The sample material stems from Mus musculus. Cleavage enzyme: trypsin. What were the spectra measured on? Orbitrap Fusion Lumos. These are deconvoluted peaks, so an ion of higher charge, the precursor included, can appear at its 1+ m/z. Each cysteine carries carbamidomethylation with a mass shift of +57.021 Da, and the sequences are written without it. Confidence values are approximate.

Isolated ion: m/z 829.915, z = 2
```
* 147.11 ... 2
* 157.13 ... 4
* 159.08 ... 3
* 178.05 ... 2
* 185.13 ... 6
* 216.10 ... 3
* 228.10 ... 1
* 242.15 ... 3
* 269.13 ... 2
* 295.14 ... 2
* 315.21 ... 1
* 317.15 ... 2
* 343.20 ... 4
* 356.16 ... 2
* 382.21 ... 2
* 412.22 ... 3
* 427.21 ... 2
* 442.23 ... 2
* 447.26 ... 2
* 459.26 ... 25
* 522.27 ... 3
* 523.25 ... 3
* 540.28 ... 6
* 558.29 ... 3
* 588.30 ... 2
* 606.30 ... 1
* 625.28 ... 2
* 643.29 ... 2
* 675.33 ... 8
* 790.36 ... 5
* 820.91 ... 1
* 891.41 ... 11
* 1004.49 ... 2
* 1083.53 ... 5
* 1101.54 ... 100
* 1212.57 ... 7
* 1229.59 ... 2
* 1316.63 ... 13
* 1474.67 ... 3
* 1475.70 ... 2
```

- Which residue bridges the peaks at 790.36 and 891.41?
  With a residue mass of 101.05, threonine (T) matches the gap of 101.05.

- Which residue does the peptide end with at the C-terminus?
  It is lysine (K).

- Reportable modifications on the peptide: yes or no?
  No.

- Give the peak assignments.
  147.11 = y1 +K | 459.26 = y4 +PSQ | 588.30 = y5 +E | 675.33 = y6 +S | 790.36 = y7 +D | 891.41 = y8 +T | 1004.49 = y9 +L | 1101.54 = y10 +P | 1229.59 = y11 +Q | 1316.63 = y12 +S | 185.13 = b2 +AL | 242.15 = b3 +G | 343.20 = b4 +T | 558.29 = b6 +SQ | 442.23 = y4-NH3 | 1083.53 = y10-H2O | 1212.57 = y11-NH3 | 606.30 = y11-H2O^2 | 412.22 = b5-H2O | 540.28 = b6-H2O | 157.13 = a2 | 820.91 = precursor-H2O^2 | 159.08 = int GT | 216.10 = int SQ | 317.15 = int TSQ | 643.29 = int PLTDSE

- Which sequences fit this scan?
  - ALGTSQPLTDSEPSQK 0.99